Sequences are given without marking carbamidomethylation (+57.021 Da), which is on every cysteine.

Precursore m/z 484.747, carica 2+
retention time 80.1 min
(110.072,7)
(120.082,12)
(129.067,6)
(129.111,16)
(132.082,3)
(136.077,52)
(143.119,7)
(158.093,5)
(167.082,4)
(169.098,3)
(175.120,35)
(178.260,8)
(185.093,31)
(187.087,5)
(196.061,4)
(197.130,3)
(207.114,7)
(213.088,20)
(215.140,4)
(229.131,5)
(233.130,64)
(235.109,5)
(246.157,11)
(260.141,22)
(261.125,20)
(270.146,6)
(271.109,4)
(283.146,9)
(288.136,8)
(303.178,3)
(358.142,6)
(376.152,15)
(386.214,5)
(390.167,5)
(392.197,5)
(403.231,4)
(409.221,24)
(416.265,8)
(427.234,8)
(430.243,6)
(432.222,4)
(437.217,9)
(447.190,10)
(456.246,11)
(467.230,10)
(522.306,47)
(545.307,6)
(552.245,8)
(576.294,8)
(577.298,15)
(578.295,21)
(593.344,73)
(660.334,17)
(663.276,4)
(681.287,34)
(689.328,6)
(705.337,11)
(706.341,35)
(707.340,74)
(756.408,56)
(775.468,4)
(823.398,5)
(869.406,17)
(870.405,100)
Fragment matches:
m/z 175.120: y1 +R
m/z 246.157: y2 +A
m/z 409.221: y3 +Y
m/z 522.306: y4 +I
m/z 593.344: y5 +A
m/z 756.408: y6 +Y
m/z 427.234: y7++ +P
m/z 213.088: b2 +DP
m/z 376.152: b3 +Y
m/z 447.190: b4 +A
m/z 158.093: y1-NH3
m/z 229.131: y2-NH3
m/z 392.197: y3-NH3
m/z 358.142: b3-H2O
m/z 185.093: a2
m/z 136.077: Imm-Y
Sequence: DPYAIYAR (confidence 99%)
Monoisotopic mass: 967.4763 Da
Matched intensity: 38%
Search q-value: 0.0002
Protein: Hypothetical conserved protein (RHE_CH00027, Q2KE76)
Precursor neutral mass: 967.479 Da
Residues whose order the peaks leave open: none
Another precursor seems to contribute: FYDLEAGR/2 at m/z 485.74, with y3 303.178, y4 432.222, y5 545.307, y6 660.334, y7 823.398

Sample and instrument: Species sampled: Rhizobium etli CFN 42. Conditions of this sample: strain: CFN42; material: bacteroids from root nodules; setting: symbiosis with Phaseolus vulgaris; time: 18 days post-inoculation. Proteins were digested with trypsin. MS instrument: LTQ | fragmentation: HCD.